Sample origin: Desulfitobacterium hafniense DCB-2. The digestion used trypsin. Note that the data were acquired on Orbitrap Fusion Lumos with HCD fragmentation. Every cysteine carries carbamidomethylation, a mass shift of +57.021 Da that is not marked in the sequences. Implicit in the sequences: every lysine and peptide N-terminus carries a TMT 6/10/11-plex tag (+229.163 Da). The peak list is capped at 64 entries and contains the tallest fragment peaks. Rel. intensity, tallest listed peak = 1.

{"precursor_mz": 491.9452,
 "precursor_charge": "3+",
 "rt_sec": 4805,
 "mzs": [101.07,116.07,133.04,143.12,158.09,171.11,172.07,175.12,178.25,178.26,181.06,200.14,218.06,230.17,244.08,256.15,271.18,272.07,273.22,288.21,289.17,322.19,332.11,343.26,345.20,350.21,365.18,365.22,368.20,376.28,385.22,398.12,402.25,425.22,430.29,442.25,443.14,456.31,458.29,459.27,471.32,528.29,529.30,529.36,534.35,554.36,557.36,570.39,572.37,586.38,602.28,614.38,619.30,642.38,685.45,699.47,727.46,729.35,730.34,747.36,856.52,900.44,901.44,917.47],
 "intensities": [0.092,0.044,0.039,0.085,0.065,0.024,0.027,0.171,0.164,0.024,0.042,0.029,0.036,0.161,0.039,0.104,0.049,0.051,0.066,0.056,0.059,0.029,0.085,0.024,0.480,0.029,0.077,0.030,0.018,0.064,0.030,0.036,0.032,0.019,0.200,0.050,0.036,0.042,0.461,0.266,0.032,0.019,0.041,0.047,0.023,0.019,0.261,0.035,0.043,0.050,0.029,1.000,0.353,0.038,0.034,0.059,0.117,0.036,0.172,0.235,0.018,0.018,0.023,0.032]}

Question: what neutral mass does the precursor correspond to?
With 1.00728 as the proton mass, (m/z − 1.00728) × 3 = 1472.814 Da.

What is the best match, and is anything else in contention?
1. DIVGIQCGNLR - 99%

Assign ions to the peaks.
175.12 (y1), 288.21 (y2), 402.25 (y3), 459.27 (y4), 619.30 (y5), 747.36 (y6), 917.47 (y8), 345.20 (b1), 458.29 (b2), 557.36 (b3), 614.38 (b4), 727.46 (b5), 158.09 (y1-NH3), 271.18 (y2-NH3), 385.22 (y3-NH3), 442.25 (y4-NH3), 602.28 (y5-NH3), 730.34 (y6-NH3), 900.44 (y8-NH3), 430.29 (a2), 529.36 (a3), 586.38 (a4), 699.47 (a5), 143.12 (GI-CO internal), 171.11 (GI internal), 172.07 (GN internal), 218.06 (CG internal), 332.11 (CGN internal), 101.07 (immonium Q), 133.04 (immonium C(cam)), 230.17 (tag ion)

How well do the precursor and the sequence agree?
The error is +11.2 ppm, given a calculated m/z of 491.9397.